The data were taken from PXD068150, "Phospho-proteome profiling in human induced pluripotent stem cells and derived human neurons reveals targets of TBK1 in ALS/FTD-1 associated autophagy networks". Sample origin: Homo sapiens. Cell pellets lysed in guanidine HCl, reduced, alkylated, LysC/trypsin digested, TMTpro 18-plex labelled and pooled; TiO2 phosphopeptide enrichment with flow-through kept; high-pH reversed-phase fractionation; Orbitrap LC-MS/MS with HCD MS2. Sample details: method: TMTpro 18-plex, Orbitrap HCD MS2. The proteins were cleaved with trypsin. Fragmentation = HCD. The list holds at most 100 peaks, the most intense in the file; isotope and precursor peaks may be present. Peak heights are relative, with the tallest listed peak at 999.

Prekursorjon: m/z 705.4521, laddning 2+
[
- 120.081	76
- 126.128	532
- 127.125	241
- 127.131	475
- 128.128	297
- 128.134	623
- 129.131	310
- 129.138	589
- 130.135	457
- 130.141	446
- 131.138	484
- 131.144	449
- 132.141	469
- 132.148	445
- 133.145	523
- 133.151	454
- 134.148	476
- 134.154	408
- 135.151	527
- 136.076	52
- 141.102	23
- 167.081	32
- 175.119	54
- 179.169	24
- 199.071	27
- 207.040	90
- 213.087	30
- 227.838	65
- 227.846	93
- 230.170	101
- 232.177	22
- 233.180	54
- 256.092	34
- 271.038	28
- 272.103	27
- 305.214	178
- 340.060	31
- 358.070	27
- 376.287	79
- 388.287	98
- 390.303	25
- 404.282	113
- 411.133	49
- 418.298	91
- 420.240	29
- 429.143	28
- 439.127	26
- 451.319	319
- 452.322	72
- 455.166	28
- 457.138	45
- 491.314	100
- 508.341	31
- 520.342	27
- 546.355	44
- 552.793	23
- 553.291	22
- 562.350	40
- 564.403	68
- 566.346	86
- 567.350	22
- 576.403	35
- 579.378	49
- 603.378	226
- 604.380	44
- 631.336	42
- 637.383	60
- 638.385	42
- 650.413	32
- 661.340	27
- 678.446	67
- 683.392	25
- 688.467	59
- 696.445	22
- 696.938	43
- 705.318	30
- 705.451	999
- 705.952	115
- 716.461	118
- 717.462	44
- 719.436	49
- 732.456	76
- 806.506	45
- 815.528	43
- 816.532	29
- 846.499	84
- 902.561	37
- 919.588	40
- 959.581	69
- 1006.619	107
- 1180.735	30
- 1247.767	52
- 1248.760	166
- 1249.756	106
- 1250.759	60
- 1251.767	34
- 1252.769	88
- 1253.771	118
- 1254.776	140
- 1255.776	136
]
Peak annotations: 451.319 = y1 | 564.403 = y2 | 678.446 = y3 | 806.506 = y4 | 919.588 = y5 | 1006.619 = y6 | 404.282 = b1 | 491.314 = b2 | 732.456 = b4 | 846.499 = b5 | 959.581 = b6 | 902.561 = y5-NH3 | 376.287 = a1 | 576.403 = a3 | 696.445 = precursor-H2O++ | 696.938 = precursor-NH3++ | 705.451 = precursor++ | 305.214 = whole tag | 126.128 = tag reporter | 127.125 = tag reporter | 127.131 = tag reporter | 128.128 = tag reporter | 128.134 = tag reporter | 129.131 = tag reporter | 129.138 = tag reporter | 130.135 = tag reporter | 130.141 = tag reporter | 131.138 = tag reporter | 131.144 = tag reporter | 132.141 = tag reporter | 132.148 = tag reporter | 133.145 = tag reporter | 133.151 = tag reporter | 134.148 = tag reporter | 134.154 = tag reporter | 135.151 = tag reporter | 452.322 = y1 isotope | 705.952 = precursor++ isotope
Rank 1: [TMTpro]-VSLQNLK[TMTpro]
ID confidence: almost certain, 99%
Modified residues: a TMTpro tag on the N-terminus and a TMTpro tag on K7; Calculated mass: 1408.8899 Da; Error: -0.2 ppm; Explained intensity: 76%; Cleavages seen: 6 of 6; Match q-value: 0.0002; From protein: Zinc finger HIT domain-containing protein 3 (ZNHIT3, Q15649); Residues: 87-93; Order taken from the database: none